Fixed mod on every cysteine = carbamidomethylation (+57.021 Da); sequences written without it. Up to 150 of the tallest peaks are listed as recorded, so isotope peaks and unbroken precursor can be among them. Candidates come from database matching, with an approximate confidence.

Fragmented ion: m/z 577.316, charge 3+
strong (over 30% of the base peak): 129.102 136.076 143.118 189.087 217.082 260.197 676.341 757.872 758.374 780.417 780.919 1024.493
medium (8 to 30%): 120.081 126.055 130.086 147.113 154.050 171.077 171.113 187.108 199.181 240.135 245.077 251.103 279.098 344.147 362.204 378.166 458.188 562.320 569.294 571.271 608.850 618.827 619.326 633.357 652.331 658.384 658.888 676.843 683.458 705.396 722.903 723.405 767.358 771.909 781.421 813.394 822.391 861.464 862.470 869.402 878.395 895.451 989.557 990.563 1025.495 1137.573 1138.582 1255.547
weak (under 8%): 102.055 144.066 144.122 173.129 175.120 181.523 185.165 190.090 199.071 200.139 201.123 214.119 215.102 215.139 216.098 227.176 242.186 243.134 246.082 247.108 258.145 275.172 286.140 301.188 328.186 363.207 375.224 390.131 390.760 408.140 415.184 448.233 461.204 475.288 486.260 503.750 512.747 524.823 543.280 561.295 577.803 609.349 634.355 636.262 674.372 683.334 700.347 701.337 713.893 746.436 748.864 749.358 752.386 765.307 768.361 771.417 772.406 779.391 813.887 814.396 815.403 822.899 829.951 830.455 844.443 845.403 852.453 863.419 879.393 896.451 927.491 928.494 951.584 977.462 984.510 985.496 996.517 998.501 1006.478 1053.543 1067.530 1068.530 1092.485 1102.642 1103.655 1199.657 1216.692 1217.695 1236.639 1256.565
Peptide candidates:
- AVDEVNLKDIASISQK	confident
Calculated monoisotopic mass: 1728.9258 Da
Intensity explained: 37%
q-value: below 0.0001
Order not shown by the fragments: none
Fragment assignments: 780.92 is y14^2 13C | 143.12 is a2 | 780.42 is y14^2 | 129.10 is y1-H2O | 147.11 is y1 | 861.46 is y8 | 362.20 is y3 | 781.42 is y14^2 13C2 | 130.09 is y1-NH3 | 989.56 is y9 | 633.36 is y6 | 658.38 is y12^2 | 562.32 is y5 | 171.11 is b2 | 723.41 is y13^2 13C | 862.47 is y8 13C | 722.90 is y13^2 | 458.19 is int DEVN | 771.91 is y14-NH3^2 | 990.56 is y9 13C | 608.85 is y11^2 | 658.89 is y12^2 13C | 344.15 is int VDE | 1216.69 is y11 | 609.35 is y11^2 13C | 746.44 is y7 | 275.17 is y2 | 713.89 is y13-H2O^2 | 1102.64 is y10 | 1217.70 is y11 13C | 772.41 is y14-NH3^2 13C | 634.36 is y6 13C | 258.15 is a3 | 286.14 is b3 | 363.21 is y3 13C | 1103.66 is y10 13C | 144.12 is a2 13C | 475.29 is y4 | 1199.66 is y11-NH3 | 771.42 is y14-H2O^2 | 415.18 is b4 | 844.44 is y8-NH3 | 829.95 is y15^2 | 852.45 is b8-NH3 | 102.06 is imm(E)
Likely also present: SEYDVLEKDYNDLK/3 at m/z 577.61, with 217.08 is b2 | 260.20 is y2 | 375.22 is y3 | 652.33 is y5 | 767.36 is y6 | 895.45 is y7 | 1024.49 is y8 | 1137.57 is y9

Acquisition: Organism of origin: Lathyrus oleraceus. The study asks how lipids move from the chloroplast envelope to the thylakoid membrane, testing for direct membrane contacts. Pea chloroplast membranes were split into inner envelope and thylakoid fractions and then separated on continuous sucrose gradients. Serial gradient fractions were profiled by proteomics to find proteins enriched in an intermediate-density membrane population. Sample details: material: chloroplast membrane fraction; extract: sucrose gradient membrane fraction, in-gel tryptic digest. The digestion used trypsin. Recorded on Orbitrap Eclipse.